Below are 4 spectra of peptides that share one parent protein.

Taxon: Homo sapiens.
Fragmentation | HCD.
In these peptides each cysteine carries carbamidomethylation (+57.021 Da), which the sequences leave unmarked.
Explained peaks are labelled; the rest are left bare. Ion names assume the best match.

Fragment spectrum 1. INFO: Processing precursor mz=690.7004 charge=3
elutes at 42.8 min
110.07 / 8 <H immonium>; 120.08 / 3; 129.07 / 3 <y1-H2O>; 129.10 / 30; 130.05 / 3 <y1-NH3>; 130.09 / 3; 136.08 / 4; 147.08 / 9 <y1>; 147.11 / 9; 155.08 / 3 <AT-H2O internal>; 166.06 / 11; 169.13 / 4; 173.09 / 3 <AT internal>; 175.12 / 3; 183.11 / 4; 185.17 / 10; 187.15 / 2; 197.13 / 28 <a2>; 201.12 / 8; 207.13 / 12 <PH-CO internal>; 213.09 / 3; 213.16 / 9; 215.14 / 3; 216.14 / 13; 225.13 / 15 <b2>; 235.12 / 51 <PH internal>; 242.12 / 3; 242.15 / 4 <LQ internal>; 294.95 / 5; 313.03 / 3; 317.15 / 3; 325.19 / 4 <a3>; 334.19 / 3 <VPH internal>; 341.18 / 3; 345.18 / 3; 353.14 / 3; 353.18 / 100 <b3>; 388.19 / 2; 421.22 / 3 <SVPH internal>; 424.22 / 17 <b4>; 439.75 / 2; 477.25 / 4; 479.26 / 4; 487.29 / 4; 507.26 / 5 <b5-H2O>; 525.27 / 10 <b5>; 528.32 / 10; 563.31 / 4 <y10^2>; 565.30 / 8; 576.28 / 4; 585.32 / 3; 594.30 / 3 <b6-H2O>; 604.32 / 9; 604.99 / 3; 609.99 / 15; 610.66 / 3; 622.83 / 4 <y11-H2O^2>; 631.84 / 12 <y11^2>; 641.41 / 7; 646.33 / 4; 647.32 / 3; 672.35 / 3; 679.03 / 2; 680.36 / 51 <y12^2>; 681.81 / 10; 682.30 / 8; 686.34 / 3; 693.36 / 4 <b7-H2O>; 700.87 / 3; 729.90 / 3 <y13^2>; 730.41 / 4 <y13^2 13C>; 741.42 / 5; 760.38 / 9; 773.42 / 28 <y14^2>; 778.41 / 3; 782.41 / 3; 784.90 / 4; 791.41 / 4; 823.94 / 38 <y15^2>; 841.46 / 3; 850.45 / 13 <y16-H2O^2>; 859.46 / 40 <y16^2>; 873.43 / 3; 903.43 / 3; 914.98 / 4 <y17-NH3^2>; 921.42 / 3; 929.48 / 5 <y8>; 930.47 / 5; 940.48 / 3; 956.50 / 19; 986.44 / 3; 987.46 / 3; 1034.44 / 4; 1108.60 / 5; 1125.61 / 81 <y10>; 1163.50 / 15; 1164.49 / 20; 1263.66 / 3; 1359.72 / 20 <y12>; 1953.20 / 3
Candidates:
1. [Gln->pyro-Glu]-QLQATSVPHPVSRPLNNTQ (very high)

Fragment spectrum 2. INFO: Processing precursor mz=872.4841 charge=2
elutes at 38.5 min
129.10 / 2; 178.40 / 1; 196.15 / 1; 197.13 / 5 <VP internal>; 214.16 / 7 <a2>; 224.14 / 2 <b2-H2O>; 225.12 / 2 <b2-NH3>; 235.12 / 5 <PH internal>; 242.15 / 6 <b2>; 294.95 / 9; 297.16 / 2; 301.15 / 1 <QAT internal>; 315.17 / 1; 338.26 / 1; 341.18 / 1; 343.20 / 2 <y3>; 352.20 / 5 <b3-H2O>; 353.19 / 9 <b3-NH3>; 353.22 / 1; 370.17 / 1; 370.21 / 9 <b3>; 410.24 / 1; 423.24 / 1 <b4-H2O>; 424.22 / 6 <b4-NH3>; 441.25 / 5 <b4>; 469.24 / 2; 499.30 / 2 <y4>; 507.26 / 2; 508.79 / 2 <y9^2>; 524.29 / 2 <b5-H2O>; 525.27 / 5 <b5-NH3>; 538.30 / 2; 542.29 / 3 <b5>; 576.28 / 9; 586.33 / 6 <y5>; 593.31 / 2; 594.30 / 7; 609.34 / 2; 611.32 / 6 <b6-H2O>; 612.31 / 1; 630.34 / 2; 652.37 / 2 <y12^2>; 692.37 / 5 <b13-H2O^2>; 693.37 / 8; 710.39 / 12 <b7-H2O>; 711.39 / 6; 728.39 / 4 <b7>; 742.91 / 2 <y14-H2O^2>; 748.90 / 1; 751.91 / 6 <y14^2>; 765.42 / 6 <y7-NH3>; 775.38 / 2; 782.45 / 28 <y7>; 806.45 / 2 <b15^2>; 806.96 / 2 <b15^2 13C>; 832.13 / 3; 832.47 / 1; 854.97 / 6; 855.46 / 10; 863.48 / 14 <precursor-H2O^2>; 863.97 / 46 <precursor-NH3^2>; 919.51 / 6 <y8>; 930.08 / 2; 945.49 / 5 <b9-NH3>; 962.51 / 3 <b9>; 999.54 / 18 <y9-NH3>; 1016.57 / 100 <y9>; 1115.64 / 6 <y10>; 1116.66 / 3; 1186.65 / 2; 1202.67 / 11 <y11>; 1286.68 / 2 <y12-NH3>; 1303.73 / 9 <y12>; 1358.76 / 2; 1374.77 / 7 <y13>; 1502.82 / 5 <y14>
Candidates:
1. QLQATSVPHPVSRPLN (very high)

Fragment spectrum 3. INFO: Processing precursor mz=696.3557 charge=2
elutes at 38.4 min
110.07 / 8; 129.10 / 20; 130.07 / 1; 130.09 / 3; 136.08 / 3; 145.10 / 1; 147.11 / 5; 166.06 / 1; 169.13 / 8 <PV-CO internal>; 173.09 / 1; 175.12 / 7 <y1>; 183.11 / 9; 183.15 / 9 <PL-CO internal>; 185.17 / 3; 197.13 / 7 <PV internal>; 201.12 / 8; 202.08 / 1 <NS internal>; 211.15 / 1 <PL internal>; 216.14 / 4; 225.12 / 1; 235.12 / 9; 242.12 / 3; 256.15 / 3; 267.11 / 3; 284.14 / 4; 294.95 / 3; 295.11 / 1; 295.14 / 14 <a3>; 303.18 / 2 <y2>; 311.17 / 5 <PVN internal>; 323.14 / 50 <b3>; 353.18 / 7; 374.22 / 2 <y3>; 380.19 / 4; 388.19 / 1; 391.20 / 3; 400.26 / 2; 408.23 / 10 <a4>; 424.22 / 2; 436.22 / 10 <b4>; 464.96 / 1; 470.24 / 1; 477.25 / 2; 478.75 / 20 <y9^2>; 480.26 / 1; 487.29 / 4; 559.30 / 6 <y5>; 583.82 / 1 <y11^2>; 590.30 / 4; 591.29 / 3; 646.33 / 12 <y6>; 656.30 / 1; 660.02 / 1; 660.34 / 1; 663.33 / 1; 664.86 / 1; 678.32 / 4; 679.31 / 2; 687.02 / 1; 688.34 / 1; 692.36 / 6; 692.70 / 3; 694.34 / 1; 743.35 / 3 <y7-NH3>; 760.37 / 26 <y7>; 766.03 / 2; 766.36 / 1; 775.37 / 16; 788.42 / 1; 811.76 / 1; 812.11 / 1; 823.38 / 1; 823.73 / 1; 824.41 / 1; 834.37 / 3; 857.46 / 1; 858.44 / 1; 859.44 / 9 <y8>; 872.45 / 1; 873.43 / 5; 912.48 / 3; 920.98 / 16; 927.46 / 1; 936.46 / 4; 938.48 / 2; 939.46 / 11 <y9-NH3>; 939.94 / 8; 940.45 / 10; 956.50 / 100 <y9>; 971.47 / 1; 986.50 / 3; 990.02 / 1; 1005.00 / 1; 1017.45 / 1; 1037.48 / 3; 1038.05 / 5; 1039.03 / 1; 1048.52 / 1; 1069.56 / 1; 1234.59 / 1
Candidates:
1. [Gln->pyro-Glu]-QNPLPVNSGQAQR (very high)

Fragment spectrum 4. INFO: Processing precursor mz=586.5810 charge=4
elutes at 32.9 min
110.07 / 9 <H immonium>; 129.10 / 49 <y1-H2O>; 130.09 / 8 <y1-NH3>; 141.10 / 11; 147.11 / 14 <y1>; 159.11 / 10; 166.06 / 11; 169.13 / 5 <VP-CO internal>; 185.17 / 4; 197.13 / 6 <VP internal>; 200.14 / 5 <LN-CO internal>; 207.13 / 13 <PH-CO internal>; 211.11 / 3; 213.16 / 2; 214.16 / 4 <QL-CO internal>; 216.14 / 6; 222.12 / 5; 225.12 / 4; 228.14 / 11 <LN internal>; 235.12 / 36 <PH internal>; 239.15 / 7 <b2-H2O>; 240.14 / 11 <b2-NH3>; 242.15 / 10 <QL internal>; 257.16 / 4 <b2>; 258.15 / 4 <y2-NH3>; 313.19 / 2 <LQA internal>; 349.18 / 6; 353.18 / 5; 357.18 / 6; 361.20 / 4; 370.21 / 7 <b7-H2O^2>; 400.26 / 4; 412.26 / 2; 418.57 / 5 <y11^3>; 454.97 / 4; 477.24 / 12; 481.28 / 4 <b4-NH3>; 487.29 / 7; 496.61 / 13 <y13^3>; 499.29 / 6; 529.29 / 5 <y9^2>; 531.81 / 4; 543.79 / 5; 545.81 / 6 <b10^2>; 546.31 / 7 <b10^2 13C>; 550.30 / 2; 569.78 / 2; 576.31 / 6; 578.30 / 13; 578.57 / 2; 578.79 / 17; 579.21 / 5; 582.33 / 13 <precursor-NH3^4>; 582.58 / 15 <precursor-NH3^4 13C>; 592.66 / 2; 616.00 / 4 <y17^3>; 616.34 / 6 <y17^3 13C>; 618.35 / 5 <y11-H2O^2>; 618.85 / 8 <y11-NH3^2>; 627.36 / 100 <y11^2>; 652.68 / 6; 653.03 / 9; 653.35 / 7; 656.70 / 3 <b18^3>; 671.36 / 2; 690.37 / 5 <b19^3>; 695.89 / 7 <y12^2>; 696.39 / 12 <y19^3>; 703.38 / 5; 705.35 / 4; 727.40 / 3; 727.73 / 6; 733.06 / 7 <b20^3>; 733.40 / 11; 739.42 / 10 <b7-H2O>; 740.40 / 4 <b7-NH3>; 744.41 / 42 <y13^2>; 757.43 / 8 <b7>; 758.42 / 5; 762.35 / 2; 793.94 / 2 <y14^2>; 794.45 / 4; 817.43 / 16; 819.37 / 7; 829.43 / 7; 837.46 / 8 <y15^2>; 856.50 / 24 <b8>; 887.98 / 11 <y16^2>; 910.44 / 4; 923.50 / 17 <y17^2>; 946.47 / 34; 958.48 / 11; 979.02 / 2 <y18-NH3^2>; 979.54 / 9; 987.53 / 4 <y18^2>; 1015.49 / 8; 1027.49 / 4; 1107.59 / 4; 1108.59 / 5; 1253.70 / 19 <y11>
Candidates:
1. KQLQATSVPHPVSRPLNNTQK (very high)

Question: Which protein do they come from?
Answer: Aurora kinase A (AURKA, O14965).

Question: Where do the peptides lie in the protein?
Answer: QNPLPVNSGQAQR (34-46), KQLQATSVPHPVSRPLNNTQK (77-97), QLQATSVPHPVSRPLN (78-93), QLQATSVPHPVSRPLNNTQ (78-96).

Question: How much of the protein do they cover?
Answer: That is 34 of 403 residues, so 8%.